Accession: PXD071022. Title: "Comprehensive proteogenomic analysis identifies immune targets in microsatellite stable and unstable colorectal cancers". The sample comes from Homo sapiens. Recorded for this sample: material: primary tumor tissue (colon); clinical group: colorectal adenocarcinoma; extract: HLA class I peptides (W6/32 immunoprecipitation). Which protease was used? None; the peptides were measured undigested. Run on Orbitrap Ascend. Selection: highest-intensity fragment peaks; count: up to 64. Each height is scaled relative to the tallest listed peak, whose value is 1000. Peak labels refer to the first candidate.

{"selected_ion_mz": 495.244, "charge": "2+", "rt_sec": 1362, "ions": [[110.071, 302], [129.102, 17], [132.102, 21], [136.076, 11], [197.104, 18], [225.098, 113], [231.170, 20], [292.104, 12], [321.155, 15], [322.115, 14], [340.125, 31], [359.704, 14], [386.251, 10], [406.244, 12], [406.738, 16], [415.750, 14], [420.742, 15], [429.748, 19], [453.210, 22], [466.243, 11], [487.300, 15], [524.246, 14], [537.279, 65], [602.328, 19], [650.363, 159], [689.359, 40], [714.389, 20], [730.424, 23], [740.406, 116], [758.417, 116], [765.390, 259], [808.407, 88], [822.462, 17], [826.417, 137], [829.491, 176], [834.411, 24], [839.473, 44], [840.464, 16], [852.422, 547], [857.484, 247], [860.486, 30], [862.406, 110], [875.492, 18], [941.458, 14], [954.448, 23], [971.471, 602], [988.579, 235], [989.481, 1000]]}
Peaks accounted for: 466.243 is y3, 537.279 is y4, 650.363 is y5, 765.390 is y6, 852.422 is y7, 225.098 is b2, 340.125 is b3, 453.210 is b4, 524.246 is b5, 808.407 is b7, 321.155 is y2-17, 834.411 is y7-18, 322.115 is b3-18, 197.104 is a2, 989.481 is precursor, 110.071 is immonium H, 136.076 is immonium Y
Assignment: HSDIAQRY
Estimated confidence: very high, 99%
PTMs: none; Formula: C42H64N14O14; Monoisotopic mass: 988.4726 Da; From protein: Endoplasmic reticulum resident protein 44 (ERP44, Q9BS26); Protein's organism: Homo sapiens; Observed mass: 988.473 Da; Residues whose order the peaks leave open: Q6-R7